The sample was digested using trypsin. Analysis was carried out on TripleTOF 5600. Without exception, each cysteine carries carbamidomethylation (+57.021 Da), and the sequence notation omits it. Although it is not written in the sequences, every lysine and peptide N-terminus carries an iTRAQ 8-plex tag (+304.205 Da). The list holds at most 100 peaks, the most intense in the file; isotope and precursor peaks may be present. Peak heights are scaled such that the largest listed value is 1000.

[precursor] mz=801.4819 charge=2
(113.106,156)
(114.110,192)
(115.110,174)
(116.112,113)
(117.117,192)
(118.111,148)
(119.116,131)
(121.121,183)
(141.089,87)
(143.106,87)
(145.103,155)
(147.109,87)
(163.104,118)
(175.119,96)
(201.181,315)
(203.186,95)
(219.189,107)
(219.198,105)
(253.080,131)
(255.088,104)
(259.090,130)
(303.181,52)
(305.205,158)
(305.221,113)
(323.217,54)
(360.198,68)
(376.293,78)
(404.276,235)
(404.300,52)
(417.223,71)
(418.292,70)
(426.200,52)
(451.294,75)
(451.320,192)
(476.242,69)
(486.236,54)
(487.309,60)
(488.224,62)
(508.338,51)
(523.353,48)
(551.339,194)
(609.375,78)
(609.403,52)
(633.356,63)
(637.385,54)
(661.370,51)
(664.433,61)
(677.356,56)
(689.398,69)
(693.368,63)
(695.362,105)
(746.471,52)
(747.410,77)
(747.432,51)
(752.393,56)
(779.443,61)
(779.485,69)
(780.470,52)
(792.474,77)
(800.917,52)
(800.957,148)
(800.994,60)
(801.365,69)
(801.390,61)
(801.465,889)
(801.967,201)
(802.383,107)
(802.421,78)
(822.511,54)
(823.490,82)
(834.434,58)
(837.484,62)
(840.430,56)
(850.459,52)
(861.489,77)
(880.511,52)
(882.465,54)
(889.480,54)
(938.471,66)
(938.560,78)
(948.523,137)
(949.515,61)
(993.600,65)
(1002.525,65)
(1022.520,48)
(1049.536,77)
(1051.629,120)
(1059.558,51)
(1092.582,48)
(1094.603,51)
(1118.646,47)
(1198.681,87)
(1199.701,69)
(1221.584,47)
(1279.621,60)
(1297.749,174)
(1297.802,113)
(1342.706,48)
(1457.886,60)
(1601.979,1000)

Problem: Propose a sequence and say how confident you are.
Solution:
1. VFLN[Deamidated]TITGK - high

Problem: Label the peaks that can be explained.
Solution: 113.106 reporter ion; 114.110 reporter ion; 115.110 reporter ion; 116.112 reporter ion; 117.117 reporter ion; 118.111 reporter ion; 119.116 reporter ion; 121.121 reporter ion; 376.293 a1; 404.276 b1; 451.320 y1; 508.338 y2; 523.353 a2; 551.339 b2; 609.375 y3; 664.433 b3; 792.474 precursor-H2O^2; 880.511 b5; 938.560 y6; 993.600 b6; 1051.629 y7; 1198.681 y8; 1601.979 precursor